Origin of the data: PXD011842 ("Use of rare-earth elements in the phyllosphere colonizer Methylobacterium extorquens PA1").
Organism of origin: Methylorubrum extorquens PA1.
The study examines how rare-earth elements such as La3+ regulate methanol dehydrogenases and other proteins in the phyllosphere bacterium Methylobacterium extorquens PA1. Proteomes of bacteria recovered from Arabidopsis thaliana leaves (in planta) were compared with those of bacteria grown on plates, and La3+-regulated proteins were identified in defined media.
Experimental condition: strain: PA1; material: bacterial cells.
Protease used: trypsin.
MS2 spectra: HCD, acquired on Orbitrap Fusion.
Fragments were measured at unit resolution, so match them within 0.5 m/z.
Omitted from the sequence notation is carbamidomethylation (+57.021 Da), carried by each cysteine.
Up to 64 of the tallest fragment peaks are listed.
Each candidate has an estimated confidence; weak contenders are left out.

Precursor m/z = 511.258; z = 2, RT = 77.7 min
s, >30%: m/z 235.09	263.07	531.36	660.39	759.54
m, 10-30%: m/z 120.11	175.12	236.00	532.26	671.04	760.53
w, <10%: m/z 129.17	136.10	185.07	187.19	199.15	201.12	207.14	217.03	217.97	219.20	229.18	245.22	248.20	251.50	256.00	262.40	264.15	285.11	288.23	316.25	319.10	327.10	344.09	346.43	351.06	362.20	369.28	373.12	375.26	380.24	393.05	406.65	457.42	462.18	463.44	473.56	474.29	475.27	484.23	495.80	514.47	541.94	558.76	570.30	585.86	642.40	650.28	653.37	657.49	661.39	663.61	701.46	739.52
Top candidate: DFVEGWLR [very high]
Monoisotopic mass: 1020.5029 Da; Explained intensity: 67%; Bonds covered: 6 of 7; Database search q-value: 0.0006; Observed mass: 1020.501 Da
Ions assigned:
175.12	y1
288.23	y2
474.29	y3
531.36	y4
660.39	y5
759.54	y6
263.07	b2
362.20	b3
642.40	y5-H2O
344.09	b3-H2O
235.09	a2
120.11	imm(F)
475.27	y3 isotope
532.26	y4 isotope
661.39	y5 isotope
760.53	y6 isotope